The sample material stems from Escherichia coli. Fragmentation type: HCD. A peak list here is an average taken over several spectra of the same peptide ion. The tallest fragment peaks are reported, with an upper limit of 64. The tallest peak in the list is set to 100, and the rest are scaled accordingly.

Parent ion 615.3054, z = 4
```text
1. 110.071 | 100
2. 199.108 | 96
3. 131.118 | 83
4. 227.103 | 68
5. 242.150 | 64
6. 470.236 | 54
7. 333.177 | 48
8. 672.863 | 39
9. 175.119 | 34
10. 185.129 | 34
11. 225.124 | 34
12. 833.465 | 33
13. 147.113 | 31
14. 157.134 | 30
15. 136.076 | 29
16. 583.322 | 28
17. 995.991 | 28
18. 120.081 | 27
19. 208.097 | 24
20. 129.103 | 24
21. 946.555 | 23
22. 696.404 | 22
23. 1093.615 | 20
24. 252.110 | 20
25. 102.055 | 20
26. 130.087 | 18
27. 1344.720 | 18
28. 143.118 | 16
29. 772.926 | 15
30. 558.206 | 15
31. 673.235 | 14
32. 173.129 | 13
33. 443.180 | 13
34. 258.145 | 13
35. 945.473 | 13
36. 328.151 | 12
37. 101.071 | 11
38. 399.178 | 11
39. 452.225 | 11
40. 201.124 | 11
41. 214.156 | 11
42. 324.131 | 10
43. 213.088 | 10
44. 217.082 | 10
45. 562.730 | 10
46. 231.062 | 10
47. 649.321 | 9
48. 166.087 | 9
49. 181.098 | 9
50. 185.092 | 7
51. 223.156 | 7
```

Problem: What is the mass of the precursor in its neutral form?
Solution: M = (m/z − 1.00728) × 4 = 2457.192 Da.

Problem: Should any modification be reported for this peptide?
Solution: No, none to report.

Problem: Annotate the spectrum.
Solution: 101.07 imm Q, 102.06 imm E, 110.07 imm H, 120.08 imm F, 129.10 y_1-H2O, 130.09 y_1-NH3, 147.11 y_1, 173.13 internal SI-CO, 199.11 internal PE-CO, 201.12 internal SI, 214.16 a_2, 217.08 internal TD, 225.12 b_2-NH3, 227.10 internal PE, 231.06 internal DD, 242.15 b_2, 252.11 internal GGH, 258.15 y_2-H2O, 324.13 internal HGE, 328.15 internal PET, 333.18 y_3, 399.18 internal GGHF, 443.18 internal PETD, 452.23 y_4-H2O, 470.24 y_4, 558.21 internal PETDD, 583.32 y_5, 672.86 y_12 2+, 673.24 internal PETDDD, 696.40 y_6, 772.93 y_14 2+, 833.47 y_7, 946.56 y_8, 995.99 y_18 2+, 1093.62 y_9, 1344.72 y_12

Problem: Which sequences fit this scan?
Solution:
- IQPETDDDSIGGHFLHLLHGEK | near certain, 99%

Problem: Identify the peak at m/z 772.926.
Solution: The peak at m/z 772.926 is assigned to y_14 2+, which represents the last 14 residues (SIGGHFLHLLHGEK), charge 2+.

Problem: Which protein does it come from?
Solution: 2-methylcitrate synthase (prpC, P31660), residues 160 to 181.

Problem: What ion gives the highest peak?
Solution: The peak at m/z 110.071 is the ion imm H, which here means the immonium ion of histidine.